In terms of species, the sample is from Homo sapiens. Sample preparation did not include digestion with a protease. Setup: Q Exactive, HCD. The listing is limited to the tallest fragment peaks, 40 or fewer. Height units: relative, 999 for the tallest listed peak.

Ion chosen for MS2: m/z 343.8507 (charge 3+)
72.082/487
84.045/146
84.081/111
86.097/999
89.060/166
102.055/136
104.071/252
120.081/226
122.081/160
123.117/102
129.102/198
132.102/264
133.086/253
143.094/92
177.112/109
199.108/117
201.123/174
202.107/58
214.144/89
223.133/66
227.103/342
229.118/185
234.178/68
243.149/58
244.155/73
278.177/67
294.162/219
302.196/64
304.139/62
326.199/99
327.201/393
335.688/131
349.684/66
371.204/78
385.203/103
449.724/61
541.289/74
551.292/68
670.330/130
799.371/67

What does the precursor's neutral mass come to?
1028.530 Da, i.e. (m/z − 1.00728) × 3.

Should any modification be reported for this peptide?
No, none.

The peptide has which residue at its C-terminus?
That is leucine or isoleucine (L/I).

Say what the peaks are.
72.082 (V immonium), 84.045 (E-H2O immonium), 84.081 (K-NH3 immonium), 86.097 (L/I immonium), 102.055 (E immonium), 120.081 (F immonium), 132.102 (y1+), 199.108 (b4-NH3++), 201.123 (a2+), 229.118 (b2+), 349.684 (b6++), 385.203 (b7++), 449.724 (b8++), 551.292 (b5+)

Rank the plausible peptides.
VEKGHFAEL (confidence 99%)

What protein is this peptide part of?
ATP-dependent RNA helicase DDX24 (DDX24, Q9GZR7), residues 477 to 485.